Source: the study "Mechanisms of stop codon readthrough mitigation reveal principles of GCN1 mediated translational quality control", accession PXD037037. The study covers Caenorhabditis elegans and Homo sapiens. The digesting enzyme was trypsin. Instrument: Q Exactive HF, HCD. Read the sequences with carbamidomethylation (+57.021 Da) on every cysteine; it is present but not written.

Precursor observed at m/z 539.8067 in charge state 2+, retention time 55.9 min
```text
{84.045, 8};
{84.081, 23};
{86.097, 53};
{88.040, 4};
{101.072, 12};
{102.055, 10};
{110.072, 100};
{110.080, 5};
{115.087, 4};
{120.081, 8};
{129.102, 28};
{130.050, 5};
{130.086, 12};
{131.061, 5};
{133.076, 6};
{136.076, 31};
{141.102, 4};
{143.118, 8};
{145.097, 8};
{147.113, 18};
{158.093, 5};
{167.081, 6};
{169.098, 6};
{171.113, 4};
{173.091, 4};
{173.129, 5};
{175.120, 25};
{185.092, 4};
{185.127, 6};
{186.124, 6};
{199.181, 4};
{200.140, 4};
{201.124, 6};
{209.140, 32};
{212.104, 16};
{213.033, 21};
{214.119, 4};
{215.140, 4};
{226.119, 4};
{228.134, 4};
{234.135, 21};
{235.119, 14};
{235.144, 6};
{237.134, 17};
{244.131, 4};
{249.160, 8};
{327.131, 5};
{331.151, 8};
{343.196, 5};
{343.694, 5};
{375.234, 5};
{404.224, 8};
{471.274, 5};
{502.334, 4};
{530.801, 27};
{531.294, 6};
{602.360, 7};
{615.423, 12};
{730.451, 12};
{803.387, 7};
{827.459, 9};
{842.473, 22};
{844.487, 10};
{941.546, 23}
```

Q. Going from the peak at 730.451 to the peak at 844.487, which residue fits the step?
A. Gap of 114.036 observed, consistent with residue mass 114.043 for asparagine (N).

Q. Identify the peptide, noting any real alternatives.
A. HPNDLLLTR [high]

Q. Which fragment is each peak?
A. 175.120 y1+ +R, 502.334 y4+ +LLT, 615.423 y5+ +L, 730.451 y6+ +D, 844.487 y7+ +N, 941.546 y8+ +P, 471.274 y8++, 235.119 b2+ +HP, 158.093 y1-NH3+, 827.459 y7-NH3+, 331.151 b3-H2O+, 530.801 parent-H2O++, 531.294 parent-NH3++, 212.104 internal PN, 215.140 internal LT, 327.131 internal PND, 86.097 imm(L/I), 88.040 imm(D), 110.072 imm(H)

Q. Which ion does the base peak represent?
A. Assignment for m/z 110.072: imm(H), i.e. the immonium ion of histidine.

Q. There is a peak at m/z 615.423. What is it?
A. m/z 615.423 represents y5+, namely the last 5 residues (LLLTR), charge 1+.

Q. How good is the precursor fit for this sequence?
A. The error is +5.3 ppm relative to the theoretical m/z of 539.8038.

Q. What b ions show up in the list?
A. b2.